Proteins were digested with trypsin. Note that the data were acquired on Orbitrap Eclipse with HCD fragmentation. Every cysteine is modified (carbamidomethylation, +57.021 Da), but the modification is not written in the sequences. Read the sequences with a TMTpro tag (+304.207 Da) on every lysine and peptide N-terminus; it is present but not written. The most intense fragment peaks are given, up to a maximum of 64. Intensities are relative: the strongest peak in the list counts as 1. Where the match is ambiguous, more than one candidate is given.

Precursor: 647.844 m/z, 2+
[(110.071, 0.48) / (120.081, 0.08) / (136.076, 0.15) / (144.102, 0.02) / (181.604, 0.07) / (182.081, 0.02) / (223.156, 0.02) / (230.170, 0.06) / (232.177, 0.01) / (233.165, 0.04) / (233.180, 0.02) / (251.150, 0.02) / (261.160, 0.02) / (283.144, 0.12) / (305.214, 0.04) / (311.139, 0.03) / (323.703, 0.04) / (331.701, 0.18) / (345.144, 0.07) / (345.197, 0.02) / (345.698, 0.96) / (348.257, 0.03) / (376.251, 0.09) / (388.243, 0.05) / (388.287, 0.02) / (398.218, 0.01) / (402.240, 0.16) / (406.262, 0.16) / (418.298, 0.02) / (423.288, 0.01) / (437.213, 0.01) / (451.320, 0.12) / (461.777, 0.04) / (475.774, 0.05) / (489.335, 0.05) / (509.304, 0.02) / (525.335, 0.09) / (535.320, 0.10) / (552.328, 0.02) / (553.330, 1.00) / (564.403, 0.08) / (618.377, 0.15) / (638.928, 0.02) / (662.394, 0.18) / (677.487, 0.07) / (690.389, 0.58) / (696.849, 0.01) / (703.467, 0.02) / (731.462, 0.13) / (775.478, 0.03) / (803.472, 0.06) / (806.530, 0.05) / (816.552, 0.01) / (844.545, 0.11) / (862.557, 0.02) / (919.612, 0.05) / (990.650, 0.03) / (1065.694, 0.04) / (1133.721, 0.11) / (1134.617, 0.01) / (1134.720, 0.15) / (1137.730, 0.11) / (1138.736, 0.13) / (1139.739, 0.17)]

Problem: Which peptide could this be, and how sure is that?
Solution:
* TFHIFYY	confident, 98%

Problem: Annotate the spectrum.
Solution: 110.071 [imm(H)]; 120.081 [imm(F)]; 136.076 [imm(Y)]; 182.081 [y1]; 223.156 [int(HI-CO)]; 233.165 [int(IF-CO)]; 251.150 [int(HI)]; 261.160 [int(IF)]; 283.144 [int(FY-CO)]; 305.214 [intact tag]; 311.139 [int(FY)]; 345.144 [y2]; 398.218 [int(FHI)]; 402.240 [b4++]; 406.262 [b1]; 475.774 [b5++]; 525.335 [a2]; 535.320 [b2-H2O]; 553.330 [b2]; 662.394 [a3]; 690.389 [b3]; 775.478 [a4]; 803.472 [b4]

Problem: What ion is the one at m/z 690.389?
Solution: At m/z 690.389: b3, corresponding to the first 3 residues (TFH), charge 1+.

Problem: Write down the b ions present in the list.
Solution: b1, b2, b3, b4 and b5.

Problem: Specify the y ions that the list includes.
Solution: y1 and y2.